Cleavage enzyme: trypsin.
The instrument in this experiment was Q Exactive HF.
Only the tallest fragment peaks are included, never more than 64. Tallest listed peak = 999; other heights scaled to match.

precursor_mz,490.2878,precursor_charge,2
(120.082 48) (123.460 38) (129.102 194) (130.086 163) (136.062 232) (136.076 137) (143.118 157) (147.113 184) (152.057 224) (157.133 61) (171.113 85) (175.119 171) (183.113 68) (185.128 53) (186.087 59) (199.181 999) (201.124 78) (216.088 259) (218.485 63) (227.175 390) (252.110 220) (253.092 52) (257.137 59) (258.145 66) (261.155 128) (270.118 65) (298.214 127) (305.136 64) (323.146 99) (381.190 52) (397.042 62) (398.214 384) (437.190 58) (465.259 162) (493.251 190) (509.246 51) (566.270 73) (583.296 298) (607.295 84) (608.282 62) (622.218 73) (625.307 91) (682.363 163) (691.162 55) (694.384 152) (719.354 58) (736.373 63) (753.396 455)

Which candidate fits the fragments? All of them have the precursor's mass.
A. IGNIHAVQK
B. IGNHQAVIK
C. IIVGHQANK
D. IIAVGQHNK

(D)
b and y ion matches: 2 for A, 2 for B, 4 for C and 8 for D.

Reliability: near certain
Peak identities: a_2 (199.181), y_7 (753.396), b_2 (227.175), y_3 (398.214), y_5 (583.296), internal-HN (252.110), y_1-H2O (129.102), y_1 (147.113), y_1-NH3 (130.086), y_6 (682.363), internal-AV-CO (143.118), y_2 (261.155), b_3 (298.214), internal-GQH (323.146), internal-AV (171.113), y_5-NH3 (566.270), y_7-NH3 (736.373), internal-IA-CO (157.133), internal-GQ (186.087), internal-GQHN (437.190), internal-IA (185.128), y_3-NH3 (381.190), y_4-NH3 (509.246)